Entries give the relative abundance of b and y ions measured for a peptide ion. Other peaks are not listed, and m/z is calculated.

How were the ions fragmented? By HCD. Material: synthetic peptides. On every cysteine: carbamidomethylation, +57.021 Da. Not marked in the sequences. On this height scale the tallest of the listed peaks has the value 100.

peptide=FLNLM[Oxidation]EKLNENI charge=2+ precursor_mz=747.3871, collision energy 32
132.10 14 y1
246.14 34 y2
261.16 100 b2
375.20 89 b3
430.23 3 y7(2+)
488.29 17 b4
560.29 6 y9(2+)
602.31 6 y5
617.31 7 y10(2+)
624.82 8 b10(2+)
635.32 11 b5
681.84 2 b11(2+)
730.41 16 y6
764.36 11 b6
859.45 29 y7
892.46 8 b7
1005.54 17 b8
1006.49 31 y8
1119.59 23 b9
1233.61 17 y10
1248.63 8 b10

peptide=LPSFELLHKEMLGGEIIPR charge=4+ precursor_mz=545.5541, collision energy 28
175.12 20 y1
193.13 6 y3(2+)
211.14 16 b2
249.67 10 y4(2+)
272.17 100 y2
385.26 91 y3
498.34 86 y4
518.28 3 b14(3+)
561.29 14 b15(3+)
574.29 9 b5
597.83 2 b10(2+)
621.85 3 y11(2+)
627.38 14 y5
657.02 26 y17(3+)
663.35 25 b11(2+)
684.40 20 y6
687.37 8 b6
689.37 75 y18(3+)
690.38 39 y12(2+)
719.89 10 b12(2+)
741.43 47 y7
746.92 3 y13(2+)
748.40 6 b13(2+)
776.91 12 b14(2+)
841.43 71 b15(2+)
854.51 8 y8
867.98 8 y15(2+)
897.98 18 b16(2+)
985.03 7 y17(2+)
985.55 9 y9

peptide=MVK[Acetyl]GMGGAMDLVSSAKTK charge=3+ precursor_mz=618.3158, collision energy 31
147.11 10 y1
231.12 14 b2
248.16 10 y2
311.18 3 y6(2+)
360.72 4 y7(2+)
376.26 8 y3
401.22 24 b3
447.29 8 y4
458.24 9 b4
534.32 17 y5
540.29 3 y10(2+)
589.28 10 b5
604.32 3 y12(2+)
621.36 100 y6
632.83 15 y13(2+)
698.35 11 y14(2+)
703.33 14 b7
720.43 56 y7
726.86 44 y15(2+)
774.36 33 b8
811.92 54 y16(2+)
833.51 24 y8
861.45 9 y17(2+)
948.54 37 y9
1020.43 25 b10
1079.58 16 y10
1133.52 3 b11
1150.61 4 y11
1207.64 7 y12
1264.66 15 y13